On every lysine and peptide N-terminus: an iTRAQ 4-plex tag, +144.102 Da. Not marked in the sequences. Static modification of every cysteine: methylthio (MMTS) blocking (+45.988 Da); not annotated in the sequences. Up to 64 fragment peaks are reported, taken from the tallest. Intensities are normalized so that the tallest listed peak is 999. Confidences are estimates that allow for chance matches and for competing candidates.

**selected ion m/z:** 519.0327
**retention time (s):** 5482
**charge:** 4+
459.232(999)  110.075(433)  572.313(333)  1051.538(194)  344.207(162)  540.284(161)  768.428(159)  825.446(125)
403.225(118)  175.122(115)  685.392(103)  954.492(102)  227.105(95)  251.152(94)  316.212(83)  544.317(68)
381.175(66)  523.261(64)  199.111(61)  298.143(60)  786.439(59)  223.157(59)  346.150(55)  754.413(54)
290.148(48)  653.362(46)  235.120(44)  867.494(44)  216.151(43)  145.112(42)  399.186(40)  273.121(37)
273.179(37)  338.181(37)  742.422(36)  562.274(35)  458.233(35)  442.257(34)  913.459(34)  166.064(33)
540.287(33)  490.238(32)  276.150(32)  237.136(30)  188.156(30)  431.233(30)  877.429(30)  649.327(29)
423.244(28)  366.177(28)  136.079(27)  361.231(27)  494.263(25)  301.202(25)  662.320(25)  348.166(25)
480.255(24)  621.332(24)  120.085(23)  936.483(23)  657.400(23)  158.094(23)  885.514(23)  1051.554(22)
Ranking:
#1 AGADIITVHPEATIHLDR | uncertain, 50%
#2 AGADIITVHPEATLHLDR | uncertain, 50%
The sequence fits with Ile and with Leu.
Ion assignments for the first candidate: 459.232 [b4]; 572.313 [b5]; 344.207 [b3]; 768.428 [b7-H2O]; 825.446 [y7]; 403.225 [y3]; 175.122 [y1]; 685.392 [b6]; 954.492 [y8]; 316.212 [a3]; 544.317 [a5]; 523.261 [y4-NH3]; 786.439 [b7]; 754.413 [y6]; 290.148 [y2]; 653.362 [y5]; 867.494 [b8-H2O]; 216.151 [b1]; 399.186 [internal PEAT]; 273.121 [y2-NH3]; 338.181 [internal TVH]; 540.287 [y4]; 237.136 [internal VH]; 431.233 [a4]; 649.327 [internal PEATIH]; 366.177 [internal HLD]; 936.483 [y8-H2O]; 657.400 [a6]; 158.094 [y1-NH3]; 885.514 [b8]; 1051.554 [y9]

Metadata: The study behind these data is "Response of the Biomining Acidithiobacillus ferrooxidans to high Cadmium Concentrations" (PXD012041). The analysed material came from Acidithiobacillus ferrooxidans ATCC 53993. Experimental condition: strain: ATCC 53993; material: cells; itraq mix: control (114), adapted to 100 mM CdSO4 (115), 60 min shock in 75 mM CdSO4 (116). Proteins were proteolysed with trypsin. Measured on TripleTOF 5600.